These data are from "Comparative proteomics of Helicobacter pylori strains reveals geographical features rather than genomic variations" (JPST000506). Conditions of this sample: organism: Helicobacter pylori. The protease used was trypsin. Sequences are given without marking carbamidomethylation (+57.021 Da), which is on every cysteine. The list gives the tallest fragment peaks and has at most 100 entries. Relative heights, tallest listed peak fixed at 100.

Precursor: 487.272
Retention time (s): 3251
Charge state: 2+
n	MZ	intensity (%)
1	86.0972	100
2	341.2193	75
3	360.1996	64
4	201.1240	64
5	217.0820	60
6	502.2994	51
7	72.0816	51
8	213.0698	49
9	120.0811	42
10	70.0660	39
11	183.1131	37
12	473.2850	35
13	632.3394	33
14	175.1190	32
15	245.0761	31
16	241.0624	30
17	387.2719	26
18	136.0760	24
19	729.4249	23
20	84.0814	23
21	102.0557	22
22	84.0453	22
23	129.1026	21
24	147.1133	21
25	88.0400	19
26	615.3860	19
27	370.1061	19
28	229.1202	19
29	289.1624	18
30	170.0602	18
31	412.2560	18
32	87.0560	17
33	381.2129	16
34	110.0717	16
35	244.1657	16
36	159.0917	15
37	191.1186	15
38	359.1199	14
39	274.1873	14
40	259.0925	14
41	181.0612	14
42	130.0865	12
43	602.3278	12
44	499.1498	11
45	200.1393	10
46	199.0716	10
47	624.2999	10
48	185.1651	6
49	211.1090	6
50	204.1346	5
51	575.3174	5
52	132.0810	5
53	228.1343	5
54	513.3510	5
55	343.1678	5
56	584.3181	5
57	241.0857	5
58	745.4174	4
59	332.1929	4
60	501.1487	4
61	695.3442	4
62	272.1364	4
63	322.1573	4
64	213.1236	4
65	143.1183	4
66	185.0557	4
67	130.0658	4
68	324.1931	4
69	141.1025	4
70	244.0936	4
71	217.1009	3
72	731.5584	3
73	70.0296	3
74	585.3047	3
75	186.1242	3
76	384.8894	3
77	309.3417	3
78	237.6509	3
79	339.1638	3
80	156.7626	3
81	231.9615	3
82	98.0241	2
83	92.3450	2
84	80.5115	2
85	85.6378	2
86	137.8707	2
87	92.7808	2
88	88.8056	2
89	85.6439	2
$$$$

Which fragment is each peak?
147.1133 y1 +K, 244.1657 y2 +P, 341.2193 y3 +P, 412.2560 y4 +A, 575.3174 y5 +Y, 632.3394 y6 +G, 745.4174 y7 +L, 229.1202 b2 +EV, 129.1026 y1-18, 130.0865 y1-17, 211.1090 b2-18, 324.1931 b3-18, 381.2129 b4-18, 102.0557 a1, 201.1240 a2, 70.0660 immonium P, 72.0816 immonium V, 84.0453 immonium E-18, 84.0814 immonium K-17, 86.0972 immonium L/I, 136.0760 immonium Y

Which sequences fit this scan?
EVLGYAPPK
Certainty: confident
Likely co-fragmented peptide: DENIDIVR/2 at m/z 487.25, with 175.1190 y1, 245.0761 b2, 274.1873 y2, 359.1199 b3, 387.2719 y3, 502.2994 y4, 615.3860 y5, 729.4249 y6